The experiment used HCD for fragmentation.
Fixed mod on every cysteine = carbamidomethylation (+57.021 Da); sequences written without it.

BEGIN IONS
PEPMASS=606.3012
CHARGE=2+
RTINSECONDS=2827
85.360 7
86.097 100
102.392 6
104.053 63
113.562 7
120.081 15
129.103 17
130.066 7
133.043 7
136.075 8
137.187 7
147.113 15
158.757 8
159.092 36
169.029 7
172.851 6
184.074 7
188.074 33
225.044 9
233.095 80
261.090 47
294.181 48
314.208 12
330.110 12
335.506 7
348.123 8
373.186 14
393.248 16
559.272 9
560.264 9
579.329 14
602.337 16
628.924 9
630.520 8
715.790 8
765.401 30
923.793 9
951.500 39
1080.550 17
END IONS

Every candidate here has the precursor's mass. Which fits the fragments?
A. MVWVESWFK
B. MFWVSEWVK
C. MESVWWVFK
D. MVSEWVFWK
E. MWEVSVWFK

Option C, MESVWWVFK.

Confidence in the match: 99%
Fragment matches:
| m/z | ion |
|---|---|
| 233.095 | a_2+ |
| 104.053 | Imm-M |
| 294.181 | y_2+ |
| 261.090 | b_2+ |
| 951.500 | y_7+ |
| 159.092 | Imm-W |
| 765.401 | y_5+ |
| 129.103 | y_1-H2O+ |
| 1080.550 | y_8+ |
| 393.248 | y_3+ |
| 147.113 | y_1+ |
| 120.081 | Imm-F |
| 373.186 | int(SVW) |
| 579.329 | y_4+ |
| 330.110 | b_3-H2O+ |
| 348.123 | b_3+ |